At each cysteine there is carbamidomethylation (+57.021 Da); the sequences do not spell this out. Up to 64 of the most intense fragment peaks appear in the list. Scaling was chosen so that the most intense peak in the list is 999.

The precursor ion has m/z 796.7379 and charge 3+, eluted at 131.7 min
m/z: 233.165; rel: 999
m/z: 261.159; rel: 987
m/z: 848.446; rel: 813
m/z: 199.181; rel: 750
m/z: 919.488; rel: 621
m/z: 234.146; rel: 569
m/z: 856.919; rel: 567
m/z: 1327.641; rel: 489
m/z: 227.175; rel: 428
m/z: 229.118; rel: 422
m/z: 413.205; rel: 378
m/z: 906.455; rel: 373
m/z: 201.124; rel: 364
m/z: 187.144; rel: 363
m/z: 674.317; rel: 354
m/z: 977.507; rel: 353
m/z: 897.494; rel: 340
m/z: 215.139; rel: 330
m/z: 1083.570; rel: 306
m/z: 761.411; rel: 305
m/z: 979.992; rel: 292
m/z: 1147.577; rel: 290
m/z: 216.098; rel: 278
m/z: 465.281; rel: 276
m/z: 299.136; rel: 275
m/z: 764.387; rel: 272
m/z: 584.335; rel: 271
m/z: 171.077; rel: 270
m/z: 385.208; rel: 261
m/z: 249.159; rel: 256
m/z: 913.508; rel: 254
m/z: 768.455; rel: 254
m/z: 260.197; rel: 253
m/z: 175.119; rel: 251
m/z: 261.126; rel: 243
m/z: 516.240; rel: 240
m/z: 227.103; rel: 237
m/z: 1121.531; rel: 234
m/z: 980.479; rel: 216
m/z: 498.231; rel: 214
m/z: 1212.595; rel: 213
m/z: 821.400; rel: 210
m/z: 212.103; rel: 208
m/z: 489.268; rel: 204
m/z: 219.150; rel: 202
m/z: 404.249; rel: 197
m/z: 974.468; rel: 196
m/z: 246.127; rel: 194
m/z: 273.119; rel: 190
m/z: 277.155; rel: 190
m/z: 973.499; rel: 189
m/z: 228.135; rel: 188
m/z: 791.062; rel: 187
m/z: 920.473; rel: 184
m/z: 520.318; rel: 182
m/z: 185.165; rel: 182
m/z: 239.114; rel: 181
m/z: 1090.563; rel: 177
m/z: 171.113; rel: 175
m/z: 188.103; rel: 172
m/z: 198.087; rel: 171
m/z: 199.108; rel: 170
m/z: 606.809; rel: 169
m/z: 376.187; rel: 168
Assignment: QSTLFVANSIDEWEAIRGHSK
Certainty: secure
PTMs: none
Elemental formula: C105H162N30O34
Calculated mass: 2387.1870 Da
Matched intensity: 31%
Bond coverage: 14 of 20
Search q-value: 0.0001
Source protein: C-type lectin domain-containing protein 88 (clec-88, Q86NG3)
Position in protein: 113-133
Taxon: Caenorhabditis elegans
Neutral mass: 2387.192 Da
Residues whose order the peaks leave open: Q1-S2, T3-L4, S9-I10, A15-I16, R17-H19
Ion assignments:
a(2)	188.103
b(2)-H2O	198.087
b(2)	216.098
y(2)	234.146
internal-ANS	273.119
b(3)-H2O	299.136
b(4)-NH3	413.205
y(5)	584.335
y(10)++	606.809
y(13)++	764.387
y(7)	768.455
prec-NH3+++	791.062
y(14)++	821.400
y(15)++	856.919
y(8)	897.494
y(16)++	906.455
y(17)++	979.992
y(9)	1083.570
b(20)++	1121.531
y(10)	1212.595
y(11)	1327.641

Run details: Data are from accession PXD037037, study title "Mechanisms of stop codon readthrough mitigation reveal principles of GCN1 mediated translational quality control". Species in the dataset: Caenorhabditis elegans and Homo sapiens. The proteins were cleaved with trypsin. Mass spectrometer Q Exactive HF, fragmentation HCD.